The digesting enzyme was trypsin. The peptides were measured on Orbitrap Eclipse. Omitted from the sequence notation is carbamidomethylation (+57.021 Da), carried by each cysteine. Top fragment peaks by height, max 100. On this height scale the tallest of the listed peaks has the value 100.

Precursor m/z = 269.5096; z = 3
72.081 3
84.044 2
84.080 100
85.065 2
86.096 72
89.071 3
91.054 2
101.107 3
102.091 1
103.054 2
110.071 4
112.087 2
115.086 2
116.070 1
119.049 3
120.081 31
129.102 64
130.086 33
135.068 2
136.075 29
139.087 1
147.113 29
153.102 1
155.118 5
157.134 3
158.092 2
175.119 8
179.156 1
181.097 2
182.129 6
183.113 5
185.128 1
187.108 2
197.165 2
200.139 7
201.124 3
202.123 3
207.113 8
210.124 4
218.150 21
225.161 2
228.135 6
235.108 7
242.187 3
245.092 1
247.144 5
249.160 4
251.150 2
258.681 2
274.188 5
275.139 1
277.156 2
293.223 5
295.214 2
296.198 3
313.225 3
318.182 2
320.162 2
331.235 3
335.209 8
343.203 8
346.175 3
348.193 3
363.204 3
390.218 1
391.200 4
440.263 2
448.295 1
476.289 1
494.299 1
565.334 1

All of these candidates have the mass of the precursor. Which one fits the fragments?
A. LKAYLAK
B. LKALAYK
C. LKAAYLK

A. Totals of matched b and y ions: 8 for A, 5 for B and 5 for C.

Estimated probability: 0.98
Assignments: imm K-NH3 84.080; imm L/I 86.096; imm K 101.107; y1-H2O 129.102; y1-NH3 130.086; imm Y 136.075; y1 147.113; y2-H2O 200.139; y2-NH3 201.124; y2 218.150; b2-NH3 225.161; b2 242.187; b3-H2O 295.214; b3-NH3 296.198; b3 313.225; y3 331.235; int(AYL) 348.193; int(KAY) 363.204; a4 448.295; b4 476.289; y4 494.299; y5 565.334